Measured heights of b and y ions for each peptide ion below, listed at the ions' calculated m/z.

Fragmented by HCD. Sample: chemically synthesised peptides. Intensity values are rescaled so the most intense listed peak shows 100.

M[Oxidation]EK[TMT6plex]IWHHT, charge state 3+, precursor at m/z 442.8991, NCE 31
120.0655 44 y1
257.1244 100 y2
277.0853 11 b2
317.6752 69 b3 2+
394.1833 31 y3
467.2569 11 b5 2+
525.8060 25 y6 2+
535.7864 14 b6 2+
580.2626 42 y4
590.3273 13 y7 2+
634.3431 21 b3
693.3467 24 y5
747.4272 11 b4
933.5065 18 b5

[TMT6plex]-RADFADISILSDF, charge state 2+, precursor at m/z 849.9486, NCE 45
166.0863 11 y1
281.1132 4 y2
386.2713 6 b1
453.2375 100 b6 2+
457.3084 2 b2
509.7796 6 b7 2+
553.2956 6 b8 2+
572.3354 17 b3
719.4038 3 b4
790.4409 5 b5
905.4678 39 b6
1018.5519 3 b7
1105.5840 5 b8

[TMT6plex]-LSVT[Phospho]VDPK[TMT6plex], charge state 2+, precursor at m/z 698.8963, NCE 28
343.2543 9 b1
376.2757 5 y1
430.2863 4 b2
473.3285 100 y2
529.3547 6 b3
588.3555 6 y3
687.4238 9 y4
710.3687 1 b4
809.4371 2 b5
868.4379 1 y5
924.4641 22 b6
1054.5383 1 y7

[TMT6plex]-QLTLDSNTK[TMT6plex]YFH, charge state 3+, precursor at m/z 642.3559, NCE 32
120.0811 11 imm F
156.0768 100 y1
303.1452 16 y2
358.2288 8 b1
412.2368 2 y4 2+
462.7607 4 y5 2+
466.2085 5 y3
471.3128 9 b2
519.7822 3 y6 2+
563.2982 9 y7 2+
572.3605 20 b3
685.4446 6 b4
730.4297 35 b9 2+
784.4196 2 y11 2+
800.4716 31 b5
811.9614 32 b10 2+
823.4664 5 y4
885.4955 31 b11 2+
887.5035 30 b6
1001.5465 4 b7

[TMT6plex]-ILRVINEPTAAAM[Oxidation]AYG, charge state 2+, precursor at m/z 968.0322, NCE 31
239.1026 13 y2
310.1397 4 y3
343.2543 7 b1
456.3383 2 b2
457.1751 5 y4
528.2123 2 y5
582.8687 3 b8 2+
612.4395 3 b3
633.3926 9 b9 2+
668.9111 27 b10 2+
704.4297 63 b11 2+
711.5079 2 b4
739.9482 100 b12 2+
813.4659 72 b13 2+
824.5919 5 b5
848.9845 41 b14 2+
868.3869 4 y9
930.5162 9 b15 2+
938.6348 4 b6
1067.6775 14 b7
1265.7778 4 b9
1336.8149 6 b10
1407.8522 8 b11
1478.8893 8 b12

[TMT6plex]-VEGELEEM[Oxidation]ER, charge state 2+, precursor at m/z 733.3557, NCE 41
175.1190 74 y1
304.1616 19 y2
329.2386 45 b1
451.1969 3 y3
458.2812 39 b2
515.3027 16 b3
580.2396 3 y4
644.3453 100 b4
757.4293 55 b5
886.4719 74 b6
1015.5145 42 b7

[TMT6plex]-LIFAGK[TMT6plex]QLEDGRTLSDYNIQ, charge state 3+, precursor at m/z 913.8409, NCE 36
147.0764 56 y1
260.1605 16 y2
343.2543 98 b1
456.3383 45 b2
544.8652 19 b6 2+
603.4067 23 b3
608.8945 33 b7 2+
665.4366 23 b8 2+
674.4438 16 b4
729.9579 38 b9 2+
787.4713 100 b10 2+
1069.0580 8 y17 2+
1102.1279 17 b16 2+
1166.5801 60 y10
1199.1342 8 y19 2+
1240.6812 28 b18 2+
1281.6069 17 y11
1573.9354 10 b10

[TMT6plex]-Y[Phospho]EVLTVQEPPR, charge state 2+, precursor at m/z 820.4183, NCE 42
175.1190 38 y1
272.1717 9 y2
369.2245 100 y3
473.1999 18 b1
498.2671 5 y4
602.2424 31 b2
626.3256 5 y5
701.3109 27 b3
725.3940 5 y6
814.3950 19 b4
826.4418 6 y7
915.4426 8 b5
939.5258 5 y8
1014.5110 3 b6
1038.5942 5 y9
1142.5696 5 b7
1167.6368 3 y10
1271.6122 2 b8